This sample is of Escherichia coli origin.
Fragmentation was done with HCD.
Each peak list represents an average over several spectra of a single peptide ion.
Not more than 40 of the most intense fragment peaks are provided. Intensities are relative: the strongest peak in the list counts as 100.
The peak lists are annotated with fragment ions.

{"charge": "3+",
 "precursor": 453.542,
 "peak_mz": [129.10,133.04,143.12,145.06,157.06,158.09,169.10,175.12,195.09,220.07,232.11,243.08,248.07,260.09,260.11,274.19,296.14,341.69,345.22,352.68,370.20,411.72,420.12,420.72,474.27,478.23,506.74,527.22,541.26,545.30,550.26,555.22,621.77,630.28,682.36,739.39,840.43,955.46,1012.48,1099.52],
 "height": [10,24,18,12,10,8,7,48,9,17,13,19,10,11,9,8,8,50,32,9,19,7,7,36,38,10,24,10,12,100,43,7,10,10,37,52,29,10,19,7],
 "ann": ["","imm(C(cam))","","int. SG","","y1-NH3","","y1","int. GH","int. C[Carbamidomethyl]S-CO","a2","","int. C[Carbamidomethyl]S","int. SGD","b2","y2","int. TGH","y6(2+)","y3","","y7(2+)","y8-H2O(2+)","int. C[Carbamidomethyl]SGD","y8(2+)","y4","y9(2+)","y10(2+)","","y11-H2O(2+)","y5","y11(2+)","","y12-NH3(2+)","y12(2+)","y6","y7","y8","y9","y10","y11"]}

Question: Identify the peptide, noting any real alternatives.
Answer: VC[Carbamidomethyl]SGDTGHAEAVR
Confidence: 99%

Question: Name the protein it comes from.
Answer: Peptide methionine sulfoxide reductase MsrA (msrA, P0A744), residues 86 to 98.

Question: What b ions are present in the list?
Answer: b2.